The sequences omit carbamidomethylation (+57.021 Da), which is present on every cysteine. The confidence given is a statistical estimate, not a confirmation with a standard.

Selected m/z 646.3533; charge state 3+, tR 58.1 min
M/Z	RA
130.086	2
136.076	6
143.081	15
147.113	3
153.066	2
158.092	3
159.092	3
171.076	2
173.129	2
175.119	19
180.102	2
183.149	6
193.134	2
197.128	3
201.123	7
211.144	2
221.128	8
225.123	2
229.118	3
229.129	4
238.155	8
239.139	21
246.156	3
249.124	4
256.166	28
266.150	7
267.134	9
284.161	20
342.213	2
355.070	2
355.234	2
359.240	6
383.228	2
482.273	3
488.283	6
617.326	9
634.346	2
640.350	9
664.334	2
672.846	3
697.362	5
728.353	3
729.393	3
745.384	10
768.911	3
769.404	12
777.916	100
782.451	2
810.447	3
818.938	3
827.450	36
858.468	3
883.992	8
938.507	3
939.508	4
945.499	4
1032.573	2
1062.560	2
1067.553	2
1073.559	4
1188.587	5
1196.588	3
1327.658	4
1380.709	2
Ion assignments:
* 175.119 = y1+
* 246.156 = y2+
* 359.240 = y3+
* 488.283 = y4+
* 617.326 = y5+
* 745.384 = y6+
* 858.468 = y7+
* 945.499 = y8+
* 1073.559 = y9+
* 1188.587 = y10+
* 672.846 = y11++
* 729.393 = y12++
* 777.916 = y13++
* 827.450 = y14++
* 883.992 = y15++
* 171.076 = b1+
* 284.161 = b2+
* 383.228 = b3+
* 158.092 = y1-NH3+
* 229.129 = y2-NH3+
* 342.213 = y3-NH3+
* 728.353 = y6-NH3+
* 1327.658 = y11-NH3+
* 664.334 = y11-NH3++
* 768.911 = y13-H2O++
* 769.404 = y13-NH3++
* 818.938 = y14-NH3++
* 266.150 = b2-H2O+
* 267.134 = b2-NH3+
* 1062.560 = b9-NH3+
* 143.081 = a1+
* 256.166 = a2+
* 355.234 = a3+
* 640.350 = p-H2O+++
* 173.129 = internal-SL-CO
* 183.149 = internal-PI-CO
* 197.128 = internal-VP
* 201.123 = internal-SL
* 211.144 = internal-PI
* 482.273 = internal-PIRD
* 697.362 = internal-PIRDQS
Top hit: [+42.0106]-QLVPIRDQSLQEELAR, confident
Modified residues: acetylation on the N-terminus
Elemental formula: C83H141N25O28
Precursor mass error: +0.1 ppm
Explained intensity: 81%
Bond coverage: 15 of 15
Source protein: Alpha-actinin-2 (ACTN2, P35609)
Protein positions: 616-631

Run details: The sample material stems from Homo sapiens. The sample: clinical group: histologically normal; time: fetal; material: heart; extract: SDS-PAGE gel protein fractionation; method: gel fractionation, LTQ Orbitrap Velos; fraction: 10. Proteins were proteolysed with trypsin. Frag. method: HCD.